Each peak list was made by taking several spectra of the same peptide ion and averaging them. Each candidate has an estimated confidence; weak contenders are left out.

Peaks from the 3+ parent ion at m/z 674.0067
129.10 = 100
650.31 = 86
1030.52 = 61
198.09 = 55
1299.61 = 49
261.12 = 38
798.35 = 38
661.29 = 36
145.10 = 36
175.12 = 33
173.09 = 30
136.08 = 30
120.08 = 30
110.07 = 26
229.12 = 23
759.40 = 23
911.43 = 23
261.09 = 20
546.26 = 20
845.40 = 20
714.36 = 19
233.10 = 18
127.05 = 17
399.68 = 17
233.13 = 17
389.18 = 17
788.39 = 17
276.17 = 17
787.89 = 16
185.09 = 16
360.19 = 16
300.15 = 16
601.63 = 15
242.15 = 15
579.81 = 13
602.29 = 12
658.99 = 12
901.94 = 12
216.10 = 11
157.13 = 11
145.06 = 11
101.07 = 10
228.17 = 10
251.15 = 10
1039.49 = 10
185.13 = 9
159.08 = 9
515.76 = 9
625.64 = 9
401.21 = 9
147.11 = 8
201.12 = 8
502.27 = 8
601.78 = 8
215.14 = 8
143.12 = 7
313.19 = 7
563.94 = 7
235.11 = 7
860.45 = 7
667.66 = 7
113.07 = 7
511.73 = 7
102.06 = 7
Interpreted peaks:
- a1, 102.06
- imm Y, 136.08
- y1, 175.12
- a2, 233.10
- b2, 261.09
- y10^2+, 515.76
- y11^2+, 579.81
- y14^2+, 759.40
- y10, 1030.52
Top candidate: EMIEPYVKPGVSTGELDR
How sure: 90%
Modified residues: none
Bond coverage: 5 of 17
Source protein: Methionine aminopeptidase (map, P0AE18)
Residues: 26-43
Stretches of unproven order: E1-M2, I3-E4, P5-V7, P9-D17

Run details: Sample species: Escherichia coli. Fragmentation | HCD.